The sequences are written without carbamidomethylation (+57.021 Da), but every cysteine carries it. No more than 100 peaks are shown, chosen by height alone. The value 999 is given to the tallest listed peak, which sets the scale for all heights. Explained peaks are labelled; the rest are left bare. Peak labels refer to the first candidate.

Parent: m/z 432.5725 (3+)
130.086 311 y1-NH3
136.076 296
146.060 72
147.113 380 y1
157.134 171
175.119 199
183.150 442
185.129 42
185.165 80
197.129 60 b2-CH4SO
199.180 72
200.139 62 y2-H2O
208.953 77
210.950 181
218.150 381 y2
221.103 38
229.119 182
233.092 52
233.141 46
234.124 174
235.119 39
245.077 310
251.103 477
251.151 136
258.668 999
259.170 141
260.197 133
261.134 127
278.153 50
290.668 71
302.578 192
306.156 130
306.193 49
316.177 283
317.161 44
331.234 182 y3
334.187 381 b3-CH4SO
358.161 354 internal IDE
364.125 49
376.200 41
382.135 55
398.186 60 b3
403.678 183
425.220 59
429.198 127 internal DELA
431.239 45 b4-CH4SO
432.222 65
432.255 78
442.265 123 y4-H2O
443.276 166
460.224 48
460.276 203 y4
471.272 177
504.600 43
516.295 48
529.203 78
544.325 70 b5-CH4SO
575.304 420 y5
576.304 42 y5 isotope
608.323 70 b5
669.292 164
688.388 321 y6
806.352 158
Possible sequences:
1. M[Oxidation]IHPIIDELAK 99%
Mods: oxidation on M1
Theoretical neutral mass: 1294.6955 Da
Precursor error: +0.1 ppm
Matched intensity: 35%
Neutral mass: 1294.696 Da

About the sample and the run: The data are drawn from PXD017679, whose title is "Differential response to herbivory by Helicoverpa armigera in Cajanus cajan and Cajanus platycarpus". In terms of species, the sample is from Cajanus cajan. Conditions of this sample: material: leaf. Proteolysis: trypsin. Analysis was carried out on Q Exactive HF.